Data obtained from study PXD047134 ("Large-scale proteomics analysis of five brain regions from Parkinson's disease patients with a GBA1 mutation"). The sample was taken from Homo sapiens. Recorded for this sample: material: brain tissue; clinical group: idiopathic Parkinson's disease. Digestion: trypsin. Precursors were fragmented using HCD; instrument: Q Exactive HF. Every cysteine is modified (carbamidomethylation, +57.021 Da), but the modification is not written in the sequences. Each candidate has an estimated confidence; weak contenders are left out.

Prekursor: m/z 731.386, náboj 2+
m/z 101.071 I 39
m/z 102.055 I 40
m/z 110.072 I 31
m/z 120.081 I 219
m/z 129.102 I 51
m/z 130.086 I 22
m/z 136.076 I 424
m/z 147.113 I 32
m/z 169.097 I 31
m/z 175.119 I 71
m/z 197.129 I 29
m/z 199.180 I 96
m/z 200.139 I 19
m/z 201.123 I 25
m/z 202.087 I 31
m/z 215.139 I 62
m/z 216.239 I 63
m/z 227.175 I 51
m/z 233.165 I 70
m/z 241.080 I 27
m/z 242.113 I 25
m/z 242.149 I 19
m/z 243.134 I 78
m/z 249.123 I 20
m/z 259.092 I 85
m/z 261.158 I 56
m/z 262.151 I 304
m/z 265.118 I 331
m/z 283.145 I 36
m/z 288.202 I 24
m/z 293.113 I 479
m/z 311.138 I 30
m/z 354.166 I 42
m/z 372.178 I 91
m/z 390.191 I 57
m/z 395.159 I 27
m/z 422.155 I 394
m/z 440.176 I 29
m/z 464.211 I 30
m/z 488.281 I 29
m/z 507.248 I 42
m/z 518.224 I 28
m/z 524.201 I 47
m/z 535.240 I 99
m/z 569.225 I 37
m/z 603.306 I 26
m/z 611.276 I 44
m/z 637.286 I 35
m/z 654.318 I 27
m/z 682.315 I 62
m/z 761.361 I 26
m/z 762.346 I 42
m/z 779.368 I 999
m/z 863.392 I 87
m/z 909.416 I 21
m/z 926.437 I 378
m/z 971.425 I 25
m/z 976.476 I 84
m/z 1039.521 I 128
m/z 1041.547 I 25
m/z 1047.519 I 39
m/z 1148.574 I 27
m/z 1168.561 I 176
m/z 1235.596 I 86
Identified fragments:
ion	m/z
immonium E	102.055
y1	175.119
a2	199.180
b2	227.175
y2	288.202
y4	488.281
y5	603.306
y7	863.392
y8	976.476
y9	1047.519
y10	1148.574
y11	1235.596
Potential peptides:
1) LLSTALMEDAEIR, good
Molecular formula: C62H108N16O22S; Monoisotopic mass: 1460.7545 Da; Explained intensity: 11%; Bonds covered: 9 of 12; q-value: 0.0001; From protein: Protein EFR3 homolog B (EFR3B, Q9Y2G0); Organism: Homo sapiens; Order not shown by the fragments: M7-E8, A10-E11
Probably mixed in: YEELFPAFSDSR (2+), giving y2 262.151, b2 293.113, b3 422.155, y4 464.211, b4 535.240, y5 611.276, y6 682.315, y7 779.368, y8 926.437, y9 1039.521, y10 1168.561